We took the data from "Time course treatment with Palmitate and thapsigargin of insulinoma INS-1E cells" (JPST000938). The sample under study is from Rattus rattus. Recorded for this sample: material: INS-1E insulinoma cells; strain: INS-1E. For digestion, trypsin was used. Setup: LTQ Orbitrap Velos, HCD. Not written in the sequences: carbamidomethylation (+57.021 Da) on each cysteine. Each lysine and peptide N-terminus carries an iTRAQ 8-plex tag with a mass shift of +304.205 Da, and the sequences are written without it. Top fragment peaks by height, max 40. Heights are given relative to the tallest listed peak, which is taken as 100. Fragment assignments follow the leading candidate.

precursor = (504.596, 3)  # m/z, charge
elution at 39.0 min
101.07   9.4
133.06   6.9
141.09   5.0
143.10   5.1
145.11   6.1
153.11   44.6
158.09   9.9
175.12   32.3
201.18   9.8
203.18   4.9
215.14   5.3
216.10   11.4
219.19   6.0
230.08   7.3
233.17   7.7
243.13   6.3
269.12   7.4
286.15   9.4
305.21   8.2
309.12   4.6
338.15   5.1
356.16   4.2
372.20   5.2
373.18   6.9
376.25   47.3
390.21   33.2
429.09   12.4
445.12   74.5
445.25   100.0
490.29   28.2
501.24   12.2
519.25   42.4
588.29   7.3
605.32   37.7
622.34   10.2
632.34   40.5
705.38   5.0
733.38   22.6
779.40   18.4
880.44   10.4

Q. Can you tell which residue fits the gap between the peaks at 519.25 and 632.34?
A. The two peaks differ by 113.09; this matches leucine or isoleucine (L/I), residue mass 113.08.

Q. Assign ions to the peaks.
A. y1 175.12, y3 390.21, y4 519.25, y5 632.34, y6 779.40, b1 376.25, b2 490.29, b3 605.32, b4 733.38, b5 880.44, y1-NH3 158.09, y2-NH3 286.15, y3-H2O 372.20, y3-NH3 373.18, y4-H2O 501.24, b3-NH3 588.29, a4 705.38, int. LE-CO 215.14, int. SQ 216.10, int. ND 230.08, int. LE 243.13, imm(Q) 101.07, cleaved tag 305.21

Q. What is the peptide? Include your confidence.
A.
- ANDQFLESQR (0.99)

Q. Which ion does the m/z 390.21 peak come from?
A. mz=390.21; ion=y3; description=the last 3 residues (SQR), charge 1+

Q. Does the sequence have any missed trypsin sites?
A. None present.